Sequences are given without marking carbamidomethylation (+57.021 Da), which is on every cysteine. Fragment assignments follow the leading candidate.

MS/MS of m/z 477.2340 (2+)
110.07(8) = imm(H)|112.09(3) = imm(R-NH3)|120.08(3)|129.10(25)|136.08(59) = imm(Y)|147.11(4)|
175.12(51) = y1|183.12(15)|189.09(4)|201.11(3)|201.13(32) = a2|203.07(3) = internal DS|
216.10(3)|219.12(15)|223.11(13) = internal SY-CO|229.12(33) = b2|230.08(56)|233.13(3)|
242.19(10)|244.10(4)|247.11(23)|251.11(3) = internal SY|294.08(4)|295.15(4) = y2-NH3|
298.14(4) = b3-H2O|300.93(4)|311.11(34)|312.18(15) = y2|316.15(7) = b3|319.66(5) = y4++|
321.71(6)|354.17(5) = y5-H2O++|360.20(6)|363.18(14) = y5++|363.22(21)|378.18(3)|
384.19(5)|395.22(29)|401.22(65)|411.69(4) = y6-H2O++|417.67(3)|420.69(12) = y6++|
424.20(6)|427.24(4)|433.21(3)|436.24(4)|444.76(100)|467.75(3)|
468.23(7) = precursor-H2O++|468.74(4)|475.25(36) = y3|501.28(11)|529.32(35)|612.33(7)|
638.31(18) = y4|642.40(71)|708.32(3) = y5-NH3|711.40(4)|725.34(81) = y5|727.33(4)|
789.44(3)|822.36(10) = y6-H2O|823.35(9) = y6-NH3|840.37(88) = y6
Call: IDSYYHR (0.99)
Mods: none
Formula: C43H60N12O13
Mass error: +13.8 ppm
Backbone bonds with an ion: 6 of 6
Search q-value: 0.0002
Protein's organism: Carnobacterium maltaromaticum
Order not fixed by the main ion series: none
Apparently also in the isolation window: YM[Oxidation]LKPER/2 at m/z 476.76, with b2 311.11, y3 401.22, b3 424.20, y4 529.32, y5 642.40, y6 789.44

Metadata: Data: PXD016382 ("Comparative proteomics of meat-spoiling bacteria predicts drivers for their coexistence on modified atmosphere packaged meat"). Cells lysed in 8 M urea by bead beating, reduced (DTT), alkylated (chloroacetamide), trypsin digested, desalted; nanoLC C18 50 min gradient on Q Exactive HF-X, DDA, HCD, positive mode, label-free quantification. Sample conditions: material: bacterial cells; medium: meat simulation medium; time: exponential growth phase. Proteins were subjected to digestion with trypsin. Acquisition: HCD on Q Exactive HF-X.